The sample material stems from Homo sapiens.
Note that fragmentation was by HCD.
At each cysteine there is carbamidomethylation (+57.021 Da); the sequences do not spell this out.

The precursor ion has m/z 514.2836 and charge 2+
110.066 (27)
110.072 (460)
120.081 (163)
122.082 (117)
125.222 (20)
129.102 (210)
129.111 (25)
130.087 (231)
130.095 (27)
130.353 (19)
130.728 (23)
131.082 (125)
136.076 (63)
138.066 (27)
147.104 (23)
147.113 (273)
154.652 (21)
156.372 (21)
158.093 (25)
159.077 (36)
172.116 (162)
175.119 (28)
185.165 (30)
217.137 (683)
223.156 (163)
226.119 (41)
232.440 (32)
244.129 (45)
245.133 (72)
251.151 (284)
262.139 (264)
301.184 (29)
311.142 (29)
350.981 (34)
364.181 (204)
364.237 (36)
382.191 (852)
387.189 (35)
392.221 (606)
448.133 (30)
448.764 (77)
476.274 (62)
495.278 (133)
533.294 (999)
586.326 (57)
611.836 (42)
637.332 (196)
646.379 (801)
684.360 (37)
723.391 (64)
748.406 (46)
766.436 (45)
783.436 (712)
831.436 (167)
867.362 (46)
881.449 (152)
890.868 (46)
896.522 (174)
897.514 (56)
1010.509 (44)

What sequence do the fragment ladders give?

The neutral mass of the precursor (m/z 514.2836, 2+) is 1026.553 Da.

The y series goes from the C-terminus, and its starting value is water plus a proton (19.018):
y1 147.113: +128.095 = K
y2 262.139: +115.026 = D
y4 476.274: +214.135 = maybe L/I + T; order not shown
y5 533.294: +57.020 = G
y6 646.379: +113.085 = L/I
y7 783.436: +137.057 = H
y8 896.522: +113.086 = L/I
Delta mass, final y ion to intact peptide (MH+): 131.04 = M

With a proton (1.007) as the starting point, the b ladder from the N-terminus reads:
b2 245.133: +244.126 = maybe F + P, or L/I + M; order not shown
b3 382.191: +137.058 = H
b4 495.278: +113.087 = L/I
b 766.436: +271.158 = unidentified residues
b 881.449: +115.013 = D
Subtracting water and the last b ion from MH+: 128.10 = K

Reading, N- to C-terminus: MLHLG[gap 214.135]DK (unresolved stretches are given as masses). Leu and Ile weigh the same, so both are written L.

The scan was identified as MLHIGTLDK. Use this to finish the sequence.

TL accounts for the 214.135 gap (calc. 214.132).
Calculated mass 1026.553 Da; observed 1026.553 Da.

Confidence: 0.99
Interpreted peaks: {"y5": 533.29, "b3": 382.19, "y6": 646.38, "y7": 783.44, "a2": 217.14, "y7(2+)": 392.22, "H immonium": 110.07, "LH internal": 251.15, "y1": 147.11, "y2": 262.14, "y1-17": 130.09, "y1-18": 129.10, "b3-18": 364.18, "y8": 896.52, "LH-28 internal": 223.16, "b8": 881.45, "b4": 495.28, "GT-28 internal": 131.08, "y8(2+)": 448.76, "b2": 245.13, "y4": 476.27, "b7": 766.44, "y2-18": 244.13, "LHI internal": 364.24, "GT internal": 159.08, "GTLD internal": 387.19}